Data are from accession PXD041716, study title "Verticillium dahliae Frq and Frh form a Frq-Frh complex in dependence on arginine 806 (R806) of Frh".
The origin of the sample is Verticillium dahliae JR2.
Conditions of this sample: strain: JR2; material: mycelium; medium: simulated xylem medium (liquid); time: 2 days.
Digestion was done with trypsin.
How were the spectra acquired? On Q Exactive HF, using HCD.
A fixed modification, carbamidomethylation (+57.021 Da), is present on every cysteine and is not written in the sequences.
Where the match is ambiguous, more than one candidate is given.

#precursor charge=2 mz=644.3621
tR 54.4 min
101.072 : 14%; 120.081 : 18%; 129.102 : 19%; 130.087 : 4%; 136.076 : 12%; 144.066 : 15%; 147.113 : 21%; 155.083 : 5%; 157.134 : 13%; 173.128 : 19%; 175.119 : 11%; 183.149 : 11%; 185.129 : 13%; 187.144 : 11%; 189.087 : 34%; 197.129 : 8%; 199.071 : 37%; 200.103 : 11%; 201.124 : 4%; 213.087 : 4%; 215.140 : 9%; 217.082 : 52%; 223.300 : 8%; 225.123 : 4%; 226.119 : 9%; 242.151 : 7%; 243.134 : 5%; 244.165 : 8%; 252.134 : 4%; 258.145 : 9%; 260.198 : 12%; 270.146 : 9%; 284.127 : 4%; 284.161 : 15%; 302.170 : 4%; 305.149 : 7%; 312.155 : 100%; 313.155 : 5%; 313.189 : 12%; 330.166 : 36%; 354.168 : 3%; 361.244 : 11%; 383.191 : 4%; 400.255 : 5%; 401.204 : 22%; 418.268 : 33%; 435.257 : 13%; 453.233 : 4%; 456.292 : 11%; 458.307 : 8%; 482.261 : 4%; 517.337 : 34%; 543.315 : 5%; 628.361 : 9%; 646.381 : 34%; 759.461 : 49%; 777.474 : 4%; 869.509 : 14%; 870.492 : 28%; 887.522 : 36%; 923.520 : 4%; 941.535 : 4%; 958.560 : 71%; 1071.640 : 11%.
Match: DTLAQLEVGTLK (prob. 99%)
Mods: none
Calculated monoisotopic mass: 1286.7082 Da
Error: +1.1 ppm
Bond coverage: 10 of 11
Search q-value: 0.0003
Protein: Cytochrome b5 heme-binding domain-containing protein (BJF96_g2893, A0A2J8EGE5)
Residues: 67-78
Species: Verticillium dahliae
Observed mass: 1286.710 Da
Order not fixed by the main ion series: D1-T2
Fragment ions: immonium Q 101.072, y(1)-H2O 129.102, y(1)-NH3 130.087, y(1) 147.113, int LA-CO 157.134, int LA 185.129, int TL-CO 187.144, a(2) 189.087, int TL-H2O 197.129, b(2)-H2O 199.071, int AQ 200.103, int TL 215.140, b(2) 217.082, int LE-H2O 225.123, int QL 242.151, int LE 243.134, int VGT 258.145, y(2) 260.198, a(3) 302.170, b(3)-H2O 312.155, int LAQ 313.189, b(3) 330.166, y(3) 361.244, b(4)-H2O 383.191, y(4)-H2O 400.255, b(4) 401.204, y(4) 418.268, y(8)-H2O++ 435.257, y(5) 517.337, y(6)-H2O 628.361, y(6) 646.381, y(7) 759.461, y(8)-H2O 869.509, y(8)-NH3 870.492, y(8) 887.522, y(9)-NH3 941.535, y(9) 958.560, y(10) 1071.640